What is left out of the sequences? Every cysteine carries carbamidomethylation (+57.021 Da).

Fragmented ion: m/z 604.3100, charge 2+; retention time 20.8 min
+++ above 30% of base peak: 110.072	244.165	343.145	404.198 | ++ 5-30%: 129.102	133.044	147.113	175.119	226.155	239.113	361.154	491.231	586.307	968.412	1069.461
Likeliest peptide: KPGFTVSCSPK
Confidence in the match: fairly confident, 90%
Modified residues: only the fixed ones
Mass error: -1.0 ppm
Intensity explained: 49%
Backbone bonds with an ion: 4 of 10
Protein match: Cytosolic carboxypeptidase 2 (AGBL2, Q5U5Z8)
Residues: 848-858
Organism: Homo sapiens
Measured neutral mass: 1206.605 Da
Assignments:
129.102	y1-H2O
133.044	C(cam) immonium
147.113	y1
226.155	b2
244.165	y2
491.231	y4

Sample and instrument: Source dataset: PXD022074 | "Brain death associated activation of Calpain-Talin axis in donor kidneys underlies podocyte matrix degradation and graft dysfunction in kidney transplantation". Material from Homo sapiens was analysed. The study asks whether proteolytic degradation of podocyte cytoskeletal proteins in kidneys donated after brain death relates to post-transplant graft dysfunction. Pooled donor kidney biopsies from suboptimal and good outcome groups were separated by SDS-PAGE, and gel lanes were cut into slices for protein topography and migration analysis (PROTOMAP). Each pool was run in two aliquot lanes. Sample details: run type: fraction series; material: kidney cortex biopsy, pooled; fraction: gel slice 05. Protein digestion was performed with trypsin. MS instrument: Q Exactive HF.